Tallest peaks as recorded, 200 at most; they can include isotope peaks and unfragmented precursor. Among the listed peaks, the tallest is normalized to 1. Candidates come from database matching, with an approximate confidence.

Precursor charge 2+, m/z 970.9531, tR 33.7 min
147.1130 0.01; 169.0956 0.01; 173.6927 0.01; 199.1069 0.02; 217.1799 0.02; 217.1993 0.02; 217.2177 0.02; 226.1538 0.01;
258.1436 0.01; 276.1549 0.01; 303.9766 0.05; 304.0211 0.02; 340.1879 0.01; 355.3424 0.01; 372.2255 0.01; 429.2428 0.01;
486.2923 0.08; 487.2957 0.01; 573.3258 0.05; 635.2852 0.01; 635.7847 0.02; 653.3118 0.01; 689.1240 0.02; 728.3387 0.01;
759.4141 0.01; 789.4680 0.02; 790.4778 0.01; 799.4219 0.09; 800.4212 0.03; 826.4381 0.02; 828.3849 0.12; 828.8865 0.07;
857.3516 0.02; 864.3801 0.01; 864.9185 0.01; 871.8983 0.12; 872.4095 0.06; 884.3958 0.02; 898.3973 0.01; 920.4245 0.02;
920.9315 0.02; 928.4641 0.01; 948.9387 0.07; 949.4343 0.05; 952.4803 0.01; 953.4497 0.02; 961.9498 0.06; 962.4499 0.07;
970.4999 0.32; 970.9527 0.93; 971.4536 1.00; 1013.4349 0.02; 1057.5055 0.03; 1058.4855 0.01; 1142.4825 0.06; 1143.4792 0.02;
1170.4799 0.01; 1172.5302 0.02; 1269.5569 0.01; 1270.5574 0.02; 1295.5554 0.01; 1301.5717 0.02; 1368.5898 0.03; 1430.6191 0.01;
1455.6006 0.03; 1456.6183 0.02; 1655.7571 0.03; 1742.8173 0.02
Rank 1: TPSPKEEDEEPESPLEK (0.99)
Calculated mass: 1939.8898 Da
Precursor mass error: +0.9 ppm
Intensity explained: 76%
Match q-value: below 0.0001
Measured neutral mass: 1939.892 Da
Residues the ladder does not order: P4-K5, P11-E12, P14-L15
Peak annotations: 147.1130: y1, 276.1549: y2, 486.2923: y4, 573.3258: y5, 799.4219: y7, 928.4641: y8, 1057.5055: y9, 1172.5302: y10, 1301.5717: y11, 1430.6191: y12, 1655.7571: y14, 828.3849: y14^2, 1742.8173: y15, 871.8983: y15^2, 920.4245: y16^2, 199.1069: b2, 884.3958: b8, 1013.4349: b9, 1142.4825: b10, 1368.5898: b12, 1455.6006: b13, 258.1436: a3, 961.9498: precursor-H2O^2, 970.9527: precursor^2, 226.1538: internal PK, 340.1879: internal PLE, 653.3118: internal PESPLE, 487.2957: y4 isotope, 800.4212: y7 isotope, 828.8865: y14^2 isotope, 920.9315: y16^2 isotope, 962.4499: precursor-H2O^2 isotope, 971.4536: precursor^2 isotope, 1143.4792: b10 isotope

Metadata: The sample was obtained from Bos taurus. Proteins were subjected to digestion with trypsin. Acquired on Q Exactive with HCD.